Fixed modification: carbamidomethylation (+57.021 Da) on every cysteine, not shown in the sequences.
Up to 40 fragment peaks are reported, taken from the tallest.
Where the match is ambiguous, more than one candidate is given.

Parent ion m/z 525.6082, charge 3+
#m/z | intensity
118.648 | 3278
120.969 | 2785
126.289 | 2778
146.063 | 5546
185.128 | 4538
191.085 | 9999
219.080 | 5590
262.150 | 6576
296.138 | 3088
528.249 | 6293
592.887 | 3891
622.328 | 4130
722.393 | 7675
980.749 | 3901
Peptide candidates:
- MSLALFLRDHESR (confidence 90%)
Mods: none | Elemental formula: C68H111N21O20S | Calculated monoisotopic mass: 1573.8035 Da | Intensity explained: 64% | Backbone bonds with an ion: 5 of 12 | Protein: Uncharacterized protein (NVIE_0426, A0A060HN18) | Organism: Nitrososphaera viennensis | Stretches of unproven order: A4-D9, H10-E11, S12-R13
Labelled peaks: internal LA (185.128); a(2) (191.085); b(2) (219.080); y(2) (262.150); y(4) (528.249); y(10)++ (622.328); y(12)++ (722.393)

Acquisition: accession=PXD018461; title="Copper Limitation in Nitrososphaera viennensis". Organism of origin: Nitrososphaera viennensis EN76. Sample details: strain: EN76; material: cells; treatment: copper limitation (TETA chelator); time: 13 days; extract: TRIzol protein extract. Digestion: trypsin. Acquisition was done on Q Exactive Plus. Peaks come from MaxQuant's processed lists, in which most multiply charged fragments are given as 1+.